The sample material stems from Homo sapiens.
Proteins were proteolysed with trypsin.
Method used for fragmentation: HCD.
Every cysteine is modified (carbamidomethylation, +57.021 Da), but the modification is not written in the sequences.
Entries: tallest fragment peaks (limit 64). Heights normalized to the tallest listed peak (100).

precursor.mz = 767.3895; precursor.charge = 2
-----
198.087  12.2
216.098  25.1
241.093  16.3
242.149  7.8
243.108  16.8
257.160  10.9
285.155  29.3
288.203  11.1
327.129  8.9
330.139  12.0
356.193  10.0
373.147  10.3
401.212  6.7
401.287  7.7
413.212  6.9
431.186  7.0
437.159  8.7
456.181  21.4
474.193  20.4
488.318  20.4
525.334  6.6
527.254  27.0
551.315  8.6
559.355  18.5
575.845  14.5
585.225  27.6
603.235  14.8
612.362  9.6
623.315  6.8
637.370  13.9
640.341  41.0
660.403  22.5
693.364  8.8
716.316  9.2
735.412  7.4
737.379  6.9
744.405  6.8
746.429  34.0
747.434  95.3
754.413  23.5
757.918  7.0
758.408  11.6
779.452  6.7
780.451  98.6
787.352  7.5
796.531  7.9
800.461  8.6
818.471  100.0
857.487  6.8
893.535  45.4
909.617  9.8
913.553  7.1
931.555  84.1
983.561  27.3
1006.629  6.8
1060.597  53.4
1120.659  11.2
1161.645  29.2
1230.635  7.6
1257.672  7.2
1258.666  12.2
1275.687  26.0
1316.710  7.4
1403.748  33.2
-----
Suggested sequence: (+43.01)-SQNTELASTASLLR - 90%
Modifications: carbamylation on the N-terminus
Monoisotopic mass: 1532.7794 Da
Precursor mass error: -9.8 ppm
Intensity explained: 55%
Backbone bonds with an ion: 12 of 13
Source protein: Transcription factor JunD (JUND, P17535)
Neutral mass: 1532.764 Da
Order taken from the database: L13-R14
Peak identities: y2 (288.20); y3 (401.29); y4 (488.32); y5 (559.36); y6 (660.40); y7 (747.43); y8 (818.47); y9 (931.56); y10 (1060.60); y11 (1161.65); y12 (1275.69); y13 (1403.75); b3 (373.15); b4 (474.19); b5 (603.24); b6 (716.32); b7 (787.35); y8-18 (800.46); y9-18 (913.55); y12-18 (1257.67); y12-17 (1258.67); b2-18 (241.09); b4-18 (456.18); b5-18 (585.23); int NT-18 (198.09); int NT (216.10); int QN (243.11)